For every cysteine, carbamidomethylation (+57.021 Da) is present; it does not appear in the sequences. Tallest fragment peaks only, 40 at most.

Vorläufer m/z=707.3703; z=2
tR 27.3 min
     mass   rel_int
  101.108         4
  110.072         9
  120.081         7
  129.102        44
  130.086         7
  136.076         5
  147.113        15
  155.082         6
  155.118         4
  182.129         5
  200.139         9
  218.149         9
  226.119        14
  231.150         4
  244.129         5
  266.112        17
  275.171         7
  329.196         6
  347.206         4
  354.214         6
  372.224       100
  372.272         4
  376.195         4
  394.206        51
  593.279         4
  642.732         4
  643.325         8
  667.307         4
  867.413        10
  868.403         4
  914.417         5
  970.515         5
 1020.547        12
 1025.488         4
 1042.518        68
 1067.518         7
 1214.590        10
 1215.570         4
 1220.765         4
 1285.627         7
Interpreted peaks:
147.113: y_1
218.149: y_2
275.171: y_3
372.224: y_4
667.307: y_7
867.413: y_9
1067.518: y_11
1214.590: y_12
1285.627: y_13
643.325: y_13^2
200.139: b_2
347.206: b_3
1042.518: b_10
129.102: y_1-18
130.086: y_1-17
354.214: y_4-18
182.129: b_2-18
329.196: b_3-18
1025.488: b_10-17
101.108: a_1
155.082: int PG
226.119: int PGA
120.081: imm F
Best hit: KAFSLTVTGDPGAK with a sodium ion in place of a proton (+21.982 Da) (unlocalised) (prob. 90%)
Observed mass: 1412.726 Da

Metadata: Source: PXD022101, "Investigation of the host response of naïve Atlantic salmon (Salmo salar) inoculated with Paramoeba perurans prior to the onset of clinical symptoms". The sample was sourced from Salmo salar. Serum diluted in Tris/SDS buffer, reduced with DTT, FASP clean-up, iodoacetamide alkylation, trypsin digestion, C18 StageTip desalting; 60 min C18 nanoLC gradient, Q Exactive data-dependent top-12 HCD, label-free. Digestion protease: trypsin. Mass spectrometer: Q Exactive. Fragmentation method: HCD.